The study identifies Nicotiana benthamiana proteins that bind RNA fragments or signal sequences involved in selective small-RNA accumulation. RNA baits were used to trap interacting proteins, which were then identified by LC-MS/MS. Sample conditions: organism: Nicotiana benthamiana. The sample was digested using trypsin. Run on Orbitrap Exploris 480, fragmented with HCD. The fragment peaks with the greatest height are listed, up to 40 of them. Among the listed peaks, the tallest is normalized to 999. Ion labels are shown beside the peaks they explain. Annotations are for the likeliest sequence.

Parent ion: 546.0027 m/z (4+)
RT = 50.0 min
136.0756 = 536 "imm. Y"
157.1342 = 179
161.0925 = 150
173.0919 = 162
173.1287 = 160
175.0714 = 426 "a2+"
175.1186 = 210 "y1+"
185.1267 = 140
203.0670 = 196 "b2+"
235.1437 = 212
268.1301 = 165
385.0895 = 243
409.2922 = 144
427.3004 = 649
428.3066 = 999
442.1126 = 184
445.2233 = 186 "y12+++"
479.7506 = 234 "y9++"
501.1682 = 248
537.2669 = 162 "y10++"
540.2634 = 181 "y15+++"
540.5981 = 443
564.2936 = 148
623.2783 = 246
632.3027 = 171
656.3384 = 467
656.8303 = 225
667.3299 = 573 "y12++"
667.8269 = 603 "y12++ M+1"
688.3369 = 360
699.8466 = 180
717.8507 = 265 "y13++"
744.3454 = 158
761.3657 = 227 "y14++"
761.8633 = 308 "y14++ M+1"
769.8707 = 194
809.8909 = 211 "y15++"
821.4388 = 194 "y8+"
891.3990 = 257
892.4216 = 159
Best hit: DSSTATPSTPYDHGAGHINPR
Match probability: 90%
PTMs: none
Molecular formula: C91H137N29O34
Monoisotopic mass: 2179.9883 Da
Mass error: -3.0 ppm
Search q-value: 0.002
Observed mass: 2179.982 Da
Order not shown by the fragments: D1-S2, S3-T6, P10-Y11, G14-P20